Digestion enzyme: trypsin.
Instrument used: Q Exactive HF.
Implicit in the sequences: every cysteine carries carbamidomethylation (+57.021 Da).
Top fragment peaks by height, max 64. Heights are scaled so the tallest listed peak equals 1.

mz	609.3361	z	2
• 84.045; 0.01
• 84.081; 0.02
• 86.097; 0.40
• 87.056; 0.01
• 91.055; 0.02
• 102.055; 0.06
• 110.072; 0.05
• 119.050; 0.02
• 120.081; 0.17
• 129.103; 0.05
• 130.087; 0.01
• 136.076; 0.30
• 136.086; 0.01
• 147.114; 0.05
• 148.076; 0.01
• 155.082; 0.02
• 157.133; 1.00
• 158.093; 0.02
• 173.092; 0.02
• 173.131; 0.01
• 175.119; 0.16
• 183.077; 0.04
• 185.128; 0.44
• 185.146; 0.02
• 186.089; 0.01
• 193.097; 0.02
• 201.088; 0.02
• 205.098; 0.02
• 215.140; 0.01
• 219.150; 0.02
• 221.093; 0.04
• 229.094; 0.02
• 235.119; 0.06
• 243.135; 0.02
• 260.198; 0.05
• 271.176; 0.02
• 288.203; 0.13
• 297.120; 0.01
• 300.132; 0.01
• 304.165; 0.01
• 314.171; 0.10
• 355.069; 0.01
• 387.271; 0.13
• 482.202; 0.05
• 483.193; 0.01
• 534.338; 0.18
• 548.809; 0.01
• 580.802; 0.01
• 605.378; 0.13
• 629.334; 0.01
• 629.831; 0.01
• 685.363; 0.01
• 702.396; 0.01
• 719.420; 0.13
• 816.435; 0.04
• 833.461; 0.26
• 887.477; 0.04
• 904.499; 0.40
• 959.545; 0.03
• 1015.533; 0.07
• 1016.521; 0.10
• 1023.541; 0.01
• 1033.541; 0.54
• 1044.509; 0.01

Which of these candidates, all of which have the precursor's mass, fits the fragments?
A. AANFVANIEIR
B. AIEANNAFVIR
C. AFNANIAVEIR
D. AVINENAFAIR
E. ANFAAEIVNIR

B: AIEANNAFVIR.

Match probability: 0.99
Ions assigned: 84.045 [E-H2O immonium], 86.097 [L/I immonium], 87.056 [N immonium], 102.055 [E immonium], 120.081 [F immonium], 157.133 [a2], 158.093 [y1-NH3], 173.092 [int EA-CO], 175.119 [y1], 183.077 [int EA-H2O], 185.128 [b2], 186.089 [int AN], 201.088 [int EA], 215.140 [int IE-CO], 229.094 [int NN], 243.135 [int IE], 271.176 [y2-NH3], 288.203 [y2], 300.132 [int ANN], 314.171 [b3], 387.271 [y3], 534.338 [y4], 605.378 [y5], 702.396 [y6-NH3], 719.420 [y6], 816.435 [y7-NH3], 833.461 [y7], 887.477 [y8-NH3], 904.499 [y8], 1015.533 [y9-H2O], 1016.521 [y9-NH3], 1033.541 [y9]